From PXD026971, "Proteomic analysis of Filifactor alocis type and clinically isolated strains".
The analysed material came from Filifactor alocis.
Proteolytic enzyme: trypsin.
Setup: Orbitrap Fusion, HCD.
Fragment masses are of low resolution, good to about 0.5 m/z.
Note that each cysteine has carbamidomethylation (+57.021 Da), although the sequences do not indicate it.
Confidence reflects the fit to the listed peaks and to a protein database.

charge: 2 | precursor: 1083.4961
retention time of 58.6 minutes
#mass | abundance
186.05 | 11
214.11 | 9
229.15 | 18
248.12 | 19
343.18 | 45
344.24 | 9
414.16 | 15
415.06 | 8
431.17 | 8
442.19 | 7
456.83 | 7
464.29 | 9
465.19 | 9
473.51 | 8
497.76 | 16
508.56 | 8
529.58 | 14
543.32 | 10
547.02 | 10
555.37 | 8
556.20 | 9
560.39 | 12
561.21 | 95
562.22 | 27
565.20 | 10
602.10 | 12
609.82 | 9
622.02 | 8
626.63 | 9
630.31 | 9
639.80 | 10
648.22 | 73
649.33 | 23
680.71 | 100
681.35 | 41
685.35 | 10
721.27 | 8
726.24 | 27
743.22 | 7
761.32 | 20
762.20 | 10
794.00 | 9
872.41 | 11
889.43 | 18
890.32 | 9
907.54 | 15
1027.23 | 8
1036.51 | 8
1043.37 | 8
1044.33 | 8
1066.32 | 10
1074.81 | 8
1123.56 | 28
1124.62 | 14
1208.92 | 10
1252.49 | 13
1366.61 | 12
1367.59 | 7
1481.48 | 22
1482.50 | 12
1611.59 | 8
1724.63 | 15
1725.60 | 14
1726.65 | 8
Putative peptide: VENVNEDNESFQLSPSETK
Probability correct: 99%
Modifications: none | Molecular formula: C90H140N24O38 | Calculated monoisotopic mass: 2164.9760 Da | Error: +0.7 ppm | Share of listed intensity explained: 57% | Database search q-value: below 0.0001
Labelled peaks: b2 229.15, y2 248.12, b3 343.18, a4 414.16, b4 442.19, y4 464.29, y5-H2O 543.32, b5 556.20, y5 561.21, y5 isotope 562.22, y6-H2O 630.31, y6 648.22, y6 isotope 649.33, b6 685.35, y7-H2O 743.22, y7 761.32, y7 isotope 762.20, y8-NH3 872.41, y8 889.43, y8 isotope 890.32, y9 1036.51, b9 1043.37, y10 1123.56, y10 isotope 1124.62, y11 1252.49, y12 1366.61, y12 isotope 1367.59, y13 1481.48, y13 isotope 1482.50, y15 1724.63, y15 isotope 1725.60